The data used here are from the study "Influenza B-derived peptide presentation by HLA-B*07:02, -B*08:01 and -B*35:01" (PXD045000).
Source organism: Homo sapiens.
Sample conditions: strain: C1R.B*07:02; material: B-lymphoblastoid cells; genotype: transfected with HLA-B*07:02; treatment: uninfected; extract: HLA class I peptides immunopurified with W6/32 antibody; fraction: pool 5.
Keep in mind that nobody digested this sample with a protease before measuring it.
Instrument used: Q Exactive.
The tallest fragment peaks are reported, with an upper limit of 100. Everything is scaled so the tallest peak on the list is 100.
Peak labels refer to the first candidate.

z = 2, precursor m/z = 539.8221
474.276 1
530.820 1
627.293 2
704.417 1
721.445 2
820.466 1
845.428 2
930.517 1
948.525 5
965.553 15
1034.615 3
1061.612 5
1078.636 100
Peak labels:
b8²⁺ 474.276
p-H2O²⁺ 530.820
b6-NH3 704.417
b6 721.445
b8-NH3 930.517
y8-NH3 948.525
y8 965.553
p 1078.636
Best match: LPRTPRPEL
Probability: 90%
Modifications: none
Calculated mass: 1077.6295 Da
Share of listed intensity explained: 91%
Cleavages seen: 3 of 8
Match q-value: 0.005
Species: Homo sapiens
Order not shown by the fragments: P2-R6, P7-E8